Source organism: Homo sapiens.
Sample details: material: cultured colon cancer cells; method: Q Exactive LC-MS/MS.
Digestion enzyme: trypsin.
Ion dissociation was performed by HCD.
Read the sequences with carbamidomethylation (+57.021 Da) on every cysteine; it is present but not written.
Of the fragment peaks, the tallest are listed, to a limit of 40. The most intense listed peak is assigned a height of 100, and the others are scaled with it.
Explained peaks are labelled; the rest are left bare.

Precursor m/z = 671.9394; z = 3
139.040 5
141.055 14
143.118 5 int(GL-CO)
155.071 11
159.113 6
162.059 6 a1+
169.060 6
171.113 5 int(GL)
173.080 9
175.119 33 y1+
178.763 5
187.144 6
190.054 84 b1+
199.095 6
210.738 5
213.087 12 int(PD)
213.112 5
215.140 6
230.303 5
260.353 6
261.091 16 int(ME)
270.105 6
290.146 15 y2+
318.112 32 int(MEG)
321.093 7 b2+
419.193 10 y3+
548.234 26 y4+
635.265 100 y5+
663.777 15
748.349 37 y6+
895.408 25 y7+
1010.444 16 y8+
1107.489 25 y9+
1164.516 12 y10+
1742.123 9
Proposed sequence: (+42.01)-M(+15.99)MEGLDDGPDFLSEEDR (0.85) or (+42.01)-MM(+15.99)EGLDDGPDFLSEEDR (0.10)
Positional isomers that this scan does not fully resolve.
Chemical formula: C82H124N20O35S2
Monoisotopic mass: 2012.7979 Da
Cleavages seen: 12 of 16
From protein: Sorting nexin-6 (SNX6, Q9UNH7)